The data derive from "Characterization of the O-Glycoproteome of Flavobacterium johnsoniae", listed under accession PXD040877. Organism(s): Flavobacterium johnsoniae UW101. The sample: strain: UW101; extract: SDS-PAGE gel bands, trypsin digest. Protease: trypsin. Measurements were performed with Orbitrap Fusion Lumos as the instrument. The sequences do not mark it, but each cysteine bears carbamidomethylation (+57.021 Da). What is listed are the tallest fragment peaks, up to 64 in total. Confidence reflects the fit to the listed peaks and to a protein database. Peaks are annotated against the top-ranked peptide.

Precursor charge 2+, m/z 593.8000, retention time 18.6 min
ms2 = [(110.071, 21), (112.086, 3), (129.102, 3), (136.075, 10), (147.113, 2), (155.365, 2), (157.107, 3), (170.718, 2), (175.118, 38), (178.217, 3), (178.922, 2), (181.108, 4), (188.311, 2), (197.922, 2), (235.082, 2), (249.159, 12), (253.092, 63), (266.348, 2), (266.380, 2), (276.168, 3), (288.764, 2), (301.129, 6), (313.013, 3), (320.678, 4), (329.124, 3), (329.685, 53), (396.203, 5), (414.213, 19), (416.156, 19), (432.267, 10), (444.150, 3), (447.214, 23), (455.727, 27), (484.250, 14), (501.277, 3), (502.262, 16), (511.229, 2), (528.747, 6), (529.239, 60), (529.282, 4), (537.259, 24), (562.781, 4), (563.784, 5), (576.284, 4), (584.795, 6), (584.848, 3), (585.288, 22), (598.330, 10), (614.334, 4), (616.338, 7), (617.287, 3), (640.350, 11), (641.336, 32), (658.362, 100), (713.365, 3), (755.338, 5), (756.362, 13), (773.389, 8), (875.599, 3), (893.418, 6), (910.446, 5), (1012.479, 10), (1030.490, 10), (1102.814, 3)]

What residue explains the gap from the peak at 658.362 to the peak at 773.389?
They sit 115.027 apart, and that matches aspartate (D) (residue mass 115.027).

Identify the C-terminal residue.
The residue is arginine (R).

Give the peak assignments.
{"y1 +R": 175.118, "y3 +TR": 432.267, "y5 +PE": 658.362, "y5 2+": 329.685, "y6 +D": 773.389, "y7 +H": 910.446, "y7 2+": 455.727, "y8 2+ +Y": 537.259, "b3 +IYH": 414.213, "b4 +D": 529.239, "b6 +PE": 755.338, "b8 +TR": 1012.479, "y1-H2O": 157.107, "y5-H2O": 640.350, "y5-NH3": 641.336, "y5-H2O 2+": 320.678, "y6-NH3": 756.362, "y7-NH3": 893.418, "y7-NH3 2+": 447.214, "y8-NH3 2+": 528.747, "b3-H2O": 396.203, "b4-H2O": 511.229, "a2": 249.159, "parent-H2O 2+": 584.795, "parent-NH3 2+": 585.288, "internal HD": 253.092, "internal YH": 301.129, "internal YHD": 416.156, "internal PETR": 484.250, "immonium H": 110.071, "immonium R-NH3": 112.086, "immonium Y": 136.075}

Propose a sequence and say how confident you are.
IYHDPETRR
Assignment confidence: 0.99

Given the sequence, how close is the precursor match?
The theoretical m/z is 593.8018, which gives an error of -3.1 ppm.

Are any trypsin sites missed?
1 skipped, after R8.

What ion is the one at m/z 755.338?
The signal at m/z 755.338 is annotated b6: the first 6 residues (IYHDPE), charge 1+.